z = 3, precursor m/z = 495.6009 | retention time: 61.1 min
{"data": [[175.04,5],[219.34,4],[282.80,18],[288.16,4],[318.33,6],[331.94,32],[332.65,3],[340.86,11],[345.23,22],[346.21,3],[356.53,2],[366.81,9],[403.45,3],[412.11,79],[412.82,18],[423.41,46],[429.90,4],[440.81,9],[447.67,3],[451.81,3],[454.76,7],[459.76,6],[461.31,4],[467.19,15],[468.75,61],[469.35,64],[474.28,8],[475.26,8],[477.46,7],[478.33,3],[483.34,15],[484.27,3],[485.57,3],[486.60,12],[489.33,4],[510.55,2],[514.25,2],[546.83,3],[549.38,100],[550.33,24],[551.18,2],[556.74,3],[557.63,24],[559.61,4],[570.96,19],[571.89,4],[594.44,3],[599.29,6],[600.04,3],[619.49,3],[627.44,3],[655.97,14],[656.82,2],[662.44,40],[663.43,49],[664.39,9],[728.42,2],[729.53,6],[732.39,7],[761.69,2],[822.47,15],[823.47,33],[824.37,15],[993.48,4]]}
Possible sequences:
- HTDLPVC[Carbamidomethyl]IGFGIR 0.99
Modifications: carbamidomethylation on C7
Calculated monoisotopic mass: 1483.7606 Da
Error: +13.7 ppm
Bond coverage: 9 of 12
Observed mass: 1483.781 Da
Fragment annotation: 549.38 [y5], 412.11 [b7 2+ or y7 2+], 468.75 [b8 2+], 663.43 [b6], 662.44 [y6], 823.47 [b7], 331.94 [y6 2+], 550.33 [y5 M+1], 345.23 [y3], 570.96 [b10 2+], 282.80 [b5 2+], 824.37 [b7 M+1], 822.47 [y7], 467.19 [b4], 655.97 [b12 2+], 664.39 [b6 M+1], 474.28 [y4-H2O], 599.29 [b11 2+], 461.31 [y8 2+], 288.16 [y2], 993.48 [b9]

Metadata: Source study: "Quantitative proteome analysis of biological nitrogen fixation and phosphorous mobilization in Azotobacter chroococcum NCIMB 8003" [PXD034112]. Cells washed in phosphate buffer, sonicated, proteins precipitated with 2D Clean-Up kit, resuspended in urea buffer; label-free LC-MS/MS on Orbitrap Fusion. Experimental condition: organism: Azotobacter chroococcum; strain: NCIMB 8003; material: cells. The peptides come from proteins digested with trypsin. The mass spectrometer used was Orbitrap Fusion, with CID as the fragmentation method. Fragment tolerance: 0.5 m/z.